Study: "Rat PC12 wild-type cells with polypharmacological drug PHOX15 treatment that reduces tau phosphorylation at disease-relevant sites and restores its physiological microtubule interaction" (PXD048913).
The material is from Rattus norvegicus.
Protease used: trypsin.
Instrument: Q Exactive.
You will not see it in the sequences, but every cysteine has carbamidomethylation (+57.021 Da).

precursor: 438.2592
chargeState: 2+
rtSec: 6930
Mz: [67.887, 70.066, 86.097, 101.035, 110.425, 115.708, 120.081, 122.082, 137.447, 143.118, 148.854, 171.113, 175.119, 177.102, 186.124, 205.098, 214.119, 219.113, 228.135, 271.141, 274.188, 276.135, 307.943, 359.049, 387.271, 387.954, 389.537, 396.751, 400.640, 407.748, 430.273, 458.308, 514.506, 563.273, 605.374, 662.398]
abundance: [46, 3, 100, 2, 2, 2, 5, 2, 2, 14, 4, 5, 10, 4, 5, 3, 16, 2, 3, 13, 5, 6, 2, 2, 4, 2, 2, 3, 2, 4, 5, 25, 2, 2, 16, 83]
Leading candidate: (carb)-GIGFAIVR
Estimated probability: 0.85
Error: +1.6 ppm
Share of listed intensity explained: 78%
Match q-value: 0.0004
Measured neutral mass: 874.504 Da
Residues whose order the peaks leave open: none
Ion assignments: {"86.10": "imm(L/I)", "101.04": "b1", "120.08": "imm(F)", "143.12": "IG-CO internal", "171.11": "IG internal", "175.12": "y1", "177.10": "GF-CO internal", "186.12": "a2", "205.10": "GF internal", "214.12": "b2", "219.11": "FA internal", "271.14": "b3", "274.19": "y2", "276.14": "GFA internal", "387.27": "y3", "458.31": "y4", "605.37": "y5", "662.40": "y6"}